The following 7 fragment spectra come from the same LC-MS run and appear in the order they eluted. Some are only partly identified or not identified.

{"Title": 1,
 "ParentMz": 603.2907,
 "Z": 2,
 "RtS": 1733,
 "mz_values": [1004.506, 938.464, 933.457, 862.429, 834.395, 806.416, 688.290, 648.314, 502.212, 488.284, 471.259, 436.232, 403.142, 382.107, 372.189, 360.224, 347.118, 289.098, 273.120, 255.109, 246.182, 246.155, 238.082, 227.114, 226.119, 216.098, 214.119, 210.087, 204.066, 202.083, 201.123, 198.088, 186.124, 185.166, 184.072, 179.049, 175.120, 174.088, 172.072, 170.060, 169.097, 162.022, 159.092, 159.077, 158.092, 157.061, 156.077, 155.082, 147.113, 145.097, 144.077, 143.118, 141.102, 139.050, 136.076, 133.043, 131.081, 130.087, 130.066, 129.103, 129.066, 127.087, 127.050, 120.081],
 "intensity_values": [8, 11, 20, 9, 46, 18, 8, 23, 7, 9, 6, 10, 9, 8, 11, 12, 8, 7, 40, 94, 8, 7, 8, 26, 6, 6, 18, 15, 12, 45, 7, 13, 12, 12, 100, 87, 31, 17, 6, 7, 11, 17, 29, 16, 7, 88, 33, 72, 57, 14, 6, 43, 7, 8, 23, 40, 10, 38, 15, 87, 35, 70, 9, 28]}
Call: (cam)-GSAVWC(cam)QNVK
Conf.: likely
Competing matches: none close
Peak labels:
y1 147.113
y2 246.182
y3 360.224
y4 488.284
y5 648.314
y6 834.395
y7 933.457
y8 1004.506
b2 202.083
b3 273.120
b4 372.189
y1-18 129.103
y1-17 130.087
y4-17 471.259
b2-18 184.072
b3-18 255.109
a2 174.088
internal C(cam)QN 403.142
internal C(cam)QNV 502.212
imm. C(cam) 133.043
imm. W 159.092

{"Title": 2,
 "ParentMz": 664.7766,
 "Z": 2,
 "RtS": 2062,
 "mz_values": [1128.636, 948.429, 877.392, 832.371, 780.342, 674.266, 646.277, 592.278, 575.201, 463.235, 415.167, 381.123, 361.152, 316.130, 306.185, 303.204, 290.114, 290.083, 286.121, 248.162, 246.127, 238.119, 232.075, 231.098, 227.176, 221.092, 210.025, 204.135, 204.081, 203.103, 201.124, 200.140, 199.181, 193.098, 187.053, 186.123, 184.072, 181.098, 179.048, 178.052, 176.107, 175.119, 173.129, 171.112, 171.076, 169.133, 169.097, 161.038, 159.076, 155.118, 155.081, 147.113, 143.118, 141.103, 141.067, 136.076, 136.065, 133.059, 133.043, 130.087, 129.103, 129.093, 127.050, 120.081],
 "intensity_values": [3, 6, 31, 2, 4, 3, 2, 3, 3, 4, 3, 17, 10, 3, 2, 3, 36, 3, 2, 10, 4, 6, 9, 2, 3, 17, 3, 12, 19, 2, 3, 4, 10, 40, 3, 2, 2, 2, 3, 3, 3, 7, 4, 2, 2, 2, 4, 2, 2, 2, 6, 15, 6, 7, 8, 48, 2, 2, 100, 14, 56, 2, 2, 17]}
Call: no reliable match

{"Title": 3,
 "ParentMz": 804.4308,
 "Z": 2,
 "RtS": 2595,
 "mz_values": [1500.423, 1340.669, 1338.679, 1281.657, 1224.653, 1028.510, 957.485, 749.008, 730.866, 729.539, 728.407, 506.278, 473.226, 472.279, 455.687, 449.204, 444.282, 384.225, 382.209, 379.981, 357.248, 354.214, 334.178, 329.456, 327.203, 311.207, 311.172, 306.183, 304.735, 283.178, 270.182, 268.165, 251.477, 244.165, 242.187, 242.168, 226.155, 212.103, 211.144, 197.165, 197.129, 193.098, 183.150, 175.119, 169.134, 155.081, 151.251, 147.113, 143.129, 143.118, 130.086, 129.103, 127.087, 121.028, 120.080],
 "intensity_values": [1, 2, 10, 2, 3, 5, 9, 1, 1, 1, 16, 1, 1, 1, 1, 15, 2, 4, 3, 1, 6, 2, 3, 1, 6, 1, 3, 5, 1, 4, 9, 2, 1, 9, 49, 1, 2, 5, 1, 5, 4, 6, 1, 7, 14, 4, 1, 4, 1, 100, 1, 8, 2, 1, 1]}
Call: (cam)-LVGGPVAGGDPNQTIR
Conf.: possible
Competing matches: none close
Peak labels:
y1 175.119
y6 728.407
y9 957.485
y10 1028.510
y13 1281.657
y14 1338.679
b2 270.182
b3 327.203
b4 384.225
a1 143.118
a2 242.187
internal GP-28 127.087
internal GP 155.081
internal PV-28 169.134
internal PV 197.129
internal PN 212.103
internal PVA 268.165
internal VGGP 311.172
internal PVAGG 382.209

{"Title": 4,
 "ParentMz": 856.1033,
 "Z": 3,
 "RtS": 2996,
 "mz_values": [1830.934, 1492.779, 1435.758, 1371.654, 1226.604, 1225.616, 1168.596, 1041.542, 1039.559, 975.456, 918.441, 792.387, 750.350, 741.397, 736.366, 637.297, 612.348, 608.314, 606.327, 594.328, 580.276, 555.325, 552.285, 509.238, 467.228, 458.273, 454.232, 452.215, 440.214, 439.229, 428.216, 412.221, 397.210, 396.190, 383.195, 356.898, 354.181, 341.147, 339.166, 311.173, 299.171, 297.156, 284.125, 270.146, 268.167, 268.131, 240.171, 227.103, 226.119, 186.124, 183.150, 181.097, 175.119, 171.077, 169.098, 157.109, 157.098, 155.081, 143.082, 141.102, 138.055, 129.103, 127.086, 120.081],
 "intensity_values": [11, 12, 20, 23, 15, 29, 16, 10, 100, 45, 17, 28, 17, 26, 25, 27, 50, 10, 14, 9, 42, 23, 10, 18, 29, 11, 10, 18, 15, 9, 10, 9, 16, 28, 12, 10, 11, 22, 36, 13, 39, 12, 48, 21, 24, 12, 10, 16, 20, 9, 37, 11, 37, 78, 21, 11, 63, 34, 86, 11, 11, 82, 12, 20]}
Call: VGP(ox)P(ox)GPAGAP(ox)GPAGPLGEP(ox)GKEGPP(ox)GLR
Conf.: likely
Competing matches: none close
Peak labels:
y1 175.119
y4 458.273
y5 555.325
y6 612.348
y7 741.397
y10 1039.559
y11 1168.596
y12 1225.616
y14 1435.758
y15 1492.779
y19 1830.934
b2 157.098
b3 270.146
b4 383.195
b5 440.214
b7 608.314
b9 736.366
y1-18 157.109
a2 129.103
a5 412.221
internal GPA 226.119
internal P(ox)GP 268.131
internal GPL 268.167
internal GP(ox)P(ox) 284.125
internal PAGA 297.156
internal P(ox)GK 299.171
internal P(ox)GPA 339.166
internal GP(ox)P(ox)G 341.147
internal P(ox)GPAG 396.190
internal PLGE 397.210
internal EP(ox)GK 428.216
internal P(ox)P(ox)GPA 452.215
internal P(ox)GPAGA 467.228
internal P(ox)P(ox)GPAG 509.238

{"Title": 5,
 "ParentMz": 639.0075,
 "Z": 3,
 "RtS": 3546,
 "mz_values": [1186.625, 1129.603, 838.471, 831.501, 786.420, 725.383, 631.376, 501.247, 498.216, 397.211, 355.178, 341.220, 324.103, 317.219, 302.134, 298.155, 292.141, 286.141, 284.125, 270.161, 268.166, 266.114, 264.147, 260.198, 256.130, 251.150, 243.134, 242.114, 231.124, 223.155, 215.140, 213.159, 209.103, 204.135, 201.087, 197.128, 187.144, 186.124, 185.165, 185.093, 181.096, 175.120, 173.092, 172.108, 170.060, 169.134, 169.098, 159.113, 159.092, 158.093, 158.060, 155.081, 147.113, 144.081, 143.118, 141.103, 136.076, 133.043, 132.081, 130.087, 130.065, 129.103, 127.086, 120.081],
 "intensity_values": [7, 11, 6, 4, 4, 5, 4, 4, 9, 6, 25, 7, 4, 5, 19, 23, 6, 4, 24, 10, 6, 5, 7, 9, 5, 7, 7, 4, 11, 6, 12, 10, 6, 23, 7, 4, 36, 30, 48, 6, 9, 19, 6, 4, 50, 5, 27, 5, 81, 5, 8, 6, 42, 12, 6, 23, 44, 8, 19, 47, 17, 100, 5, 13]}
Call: (cam)-WKEATIPGHLNSYTIK
Conf.: unlikely
Competing matches: WK(cam)EATIPGHLNSYTIK (unlikely); WKE(cam)ATIPGHLNSYTIK (unlikely)
Peak labels, taking the likeliest candidate:
y1 147.113
y2 260.198
y6 725.383
y7 838.471
y10 1129.603
b3 501.247
b6 786.420
y1-18 129.103
y1-17 130.087
b2-17 355.178
internal IPG 268.166
internal EAT-18 284.125
internal PGH 292.141
internal EAT 302.134
imm. Y 136.076
imm. W 159.092

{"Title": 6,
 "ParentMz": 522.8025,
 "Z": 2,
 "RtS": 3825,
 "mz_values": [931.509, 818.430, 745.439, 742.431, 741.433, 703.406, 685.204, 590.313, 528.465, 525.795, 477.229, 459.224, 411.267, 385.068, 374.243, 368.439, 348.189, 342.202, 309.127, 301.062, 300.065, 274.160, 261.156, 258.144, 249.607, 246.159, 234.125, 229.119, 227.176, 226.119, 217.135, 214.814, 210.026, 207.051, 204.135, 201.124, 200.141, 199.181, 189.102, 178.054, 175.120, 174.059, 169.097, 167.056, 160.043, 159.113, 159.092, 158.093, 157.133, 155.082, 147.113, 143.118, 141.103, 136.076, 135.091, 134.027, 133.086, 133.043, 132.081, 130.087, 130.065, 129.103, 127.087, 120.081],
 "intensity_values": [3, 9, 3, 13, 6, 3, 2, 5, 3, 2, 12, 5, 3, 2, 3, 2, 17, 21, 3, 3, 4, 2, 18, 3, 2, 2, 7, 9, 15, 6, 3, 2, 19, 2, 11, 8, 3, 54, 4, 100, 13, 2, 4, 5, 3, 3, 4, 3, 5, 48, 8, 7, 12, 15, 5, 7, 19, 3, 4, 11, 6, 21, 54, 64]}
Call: no confident match

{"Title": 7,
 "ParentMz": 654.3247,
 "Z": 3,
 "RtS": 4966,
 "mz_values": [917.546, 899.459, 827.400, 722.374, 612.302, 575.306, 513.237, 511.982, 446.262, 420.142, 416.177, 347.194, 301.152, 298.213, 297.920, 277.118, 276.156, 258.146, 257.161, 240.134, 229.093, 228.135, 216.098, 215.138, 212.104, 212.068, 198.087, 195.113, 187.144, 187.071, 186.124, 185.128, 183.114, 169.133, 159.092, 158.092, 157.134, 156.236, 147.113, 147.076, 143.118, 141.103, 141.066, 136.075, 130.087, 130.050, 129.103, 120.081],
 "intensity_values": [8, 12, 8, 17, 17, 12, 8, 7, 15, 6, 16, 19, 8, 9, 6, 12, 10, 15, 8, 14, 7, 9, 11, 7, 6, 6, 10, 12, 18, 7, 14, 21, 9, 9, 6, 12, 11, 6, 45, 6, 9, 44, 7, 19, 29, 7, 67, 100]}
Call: (cam)-KDDPVTNLNNAFEVAEK
Conf.: likely
Competing matches: none close
Peak labels:
y1 147.113
y2 276.156
y3 347.194
y4 446.262
y5 575.306
y6 722.374
b1 186.124
b2 301.152
b3 416.177
b4 513.237
b5 612.302
b7 827.400
y1-18 129.103
y1-17 130.087
y2-18 258.146
internal TN-18 198.087
internal TN 216.098
internal NL 228.135
internal NN 229.093
internal FE 277.118
imm. F 120.081

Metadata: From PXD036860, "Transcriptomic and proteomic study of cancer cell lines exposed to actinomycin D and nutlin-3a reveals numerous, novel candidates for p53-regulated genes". In terms of species, the sample is from Homo sapiens. The study searches for new candidate p53-regulated genes using cancer cell lines exposed to p53-activating agents. For proteomics, A549 cells were left untreated or treated with actinomycin D plus nutlin-3a, and both cell lysates and conditioned serum-free medium (secretome) were analysed by label-free LC-MS/MS in triplicate. Experimental condition: strain: A549; time: 48 h; medium: DMEM + 10% FBS 24 h, then serum-free DMEM 24 h. The protease here was trypsin. MS instrument: Q Exactive | fragmentation: HCD.